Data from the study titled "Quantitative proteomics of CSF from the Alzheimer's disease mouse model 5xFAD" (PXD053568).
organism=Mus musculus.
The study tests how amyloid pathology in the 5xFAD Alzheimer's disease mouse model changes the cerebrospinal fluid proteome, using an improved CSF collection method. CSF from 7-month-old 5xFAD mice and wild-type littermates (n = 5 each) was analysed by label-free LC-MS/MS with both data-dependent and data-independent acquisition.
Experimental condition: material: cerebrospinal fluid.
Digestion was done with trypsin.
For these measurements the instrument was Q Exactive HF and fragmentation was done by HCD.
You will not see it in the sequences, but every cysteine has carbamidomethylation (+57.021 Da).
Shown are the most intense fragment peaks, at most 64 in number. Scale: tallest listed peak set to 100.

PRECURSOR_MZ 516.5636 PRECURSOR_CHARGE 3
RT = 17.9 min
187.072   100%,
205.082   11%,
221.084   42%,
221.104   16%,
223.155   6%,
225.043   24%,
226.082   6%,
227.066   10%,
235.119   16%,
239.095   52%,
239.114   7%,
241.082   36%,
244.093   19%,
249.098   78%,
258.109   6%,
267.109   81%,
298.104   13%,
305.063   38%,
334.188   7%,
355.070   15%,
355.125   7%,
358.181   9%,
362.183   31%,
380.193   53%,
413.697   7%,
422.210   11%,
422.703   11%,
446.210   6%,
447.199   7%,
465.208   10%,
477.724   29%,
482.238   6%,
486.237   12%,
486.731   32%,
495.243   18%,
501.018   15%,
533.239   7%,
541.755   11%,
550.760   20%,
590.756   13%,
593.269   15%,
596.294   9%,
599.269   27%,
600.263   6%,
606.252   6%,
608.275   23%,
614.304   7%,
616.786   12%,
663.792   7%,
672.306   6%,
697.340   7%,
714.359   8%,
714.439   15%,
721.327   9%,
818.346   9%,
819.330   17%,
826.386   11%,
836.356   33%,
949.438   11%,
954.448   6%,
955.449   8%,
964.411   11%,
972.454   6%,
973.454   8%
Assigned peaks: 205.08 y2 +EG, 267.11 b2 +EH, 380.19 b3 +I, 614.30 b5 +PH, 358.18 b6 2+ +T, 422.70 b7 2+ +E, 972.45 b8 +Q, 486.73 b8 2+, 550.76 b9 2+ +Q, 608.28 b10 2+ +D, 672.31 b11 2+ +Q, 187.07 y2-H2O, 249.10 b2-H2O, 362.18 b3-H2O, 596.29 b5-H2O, 697.34 b6-H2O, 826.39 b7-H2O, 413.70 b7-H2O 2+, 954.45 b8-H2O, 477.72 b8-H2O 2+, 541.76 b9-H2O 2+, 599.27 b10-H2O 2+, 663.79 b11-NH3 2+, 239.11 a2, 235.12 int PH, 244.09 int QD, 258.11 int EQ, 465.21 int PHTE, 593.27 int PHTEQ, 721.33 int PHTEQQ
Top candidate: EHIPHTEQQDQEG (99%)
Modifications: none
Chemical formula: C63H94N20O26
Matched intensity: 56%
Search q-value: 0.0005
From protein: SPARC-like protein 1 (Sparcl1, P70663)
Organism: Mus musculus
Neutral mass: 1546.669 Da
Cleavage: one end was not made by the enzyme
Order not fixed by the main ion series: E1-H2, P4-H5, E12-G13